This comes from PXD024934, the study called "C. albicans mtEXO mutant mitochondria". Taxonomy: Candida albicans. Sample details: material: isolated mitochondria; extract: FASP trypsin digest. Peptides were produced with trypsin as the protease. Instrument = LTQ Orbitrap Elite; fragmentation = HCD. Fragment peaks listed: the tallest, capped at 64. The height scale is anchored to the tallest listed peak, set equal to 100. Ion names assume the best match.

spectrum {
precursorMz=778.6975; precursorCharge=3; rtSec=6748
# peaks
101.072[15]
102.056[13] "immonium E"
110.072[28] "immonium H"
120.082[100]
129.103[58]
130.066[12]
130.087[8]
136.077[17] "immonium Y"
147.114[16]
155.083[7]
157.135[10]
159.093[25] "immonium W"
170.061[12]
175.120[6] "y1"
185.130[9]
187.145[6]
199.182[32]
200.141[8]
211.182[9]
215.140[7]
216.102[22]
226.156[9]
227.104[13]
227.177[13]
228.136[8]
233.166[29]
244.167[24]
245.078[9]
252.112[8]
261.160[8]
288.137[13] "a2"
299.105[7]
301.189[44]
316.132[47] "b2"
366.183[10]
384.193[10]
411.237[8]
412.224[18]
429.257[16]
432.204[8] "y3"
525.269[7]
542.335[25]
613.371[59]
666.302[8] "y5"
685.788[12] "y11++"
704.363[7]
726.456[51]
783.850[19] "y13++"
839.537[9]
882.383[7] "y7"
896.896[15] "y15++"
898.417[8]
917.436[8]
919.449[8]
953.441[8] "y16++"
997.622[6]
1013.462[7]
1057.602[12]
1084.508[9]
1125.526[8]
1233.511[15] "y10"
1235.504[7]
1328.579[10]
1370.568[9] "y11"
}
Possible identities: {"WEILPEPVHGMYSEAYPC[+57.0215]R": "99%"}
PTMs: carbamidomethylation on C18
Share of listed intensity explained: 24%
Bond coverage: 10 of 18
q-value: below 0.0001
Protein: NADH-ubiquinone oxidoreductase subunit NUO2 (NUO2, Q5AEI1)
Order not fixed by the main ion series: W1-E2, P5-E6, P7-V8, G10-Y12, S13-E14, A15-Y16, P17-C18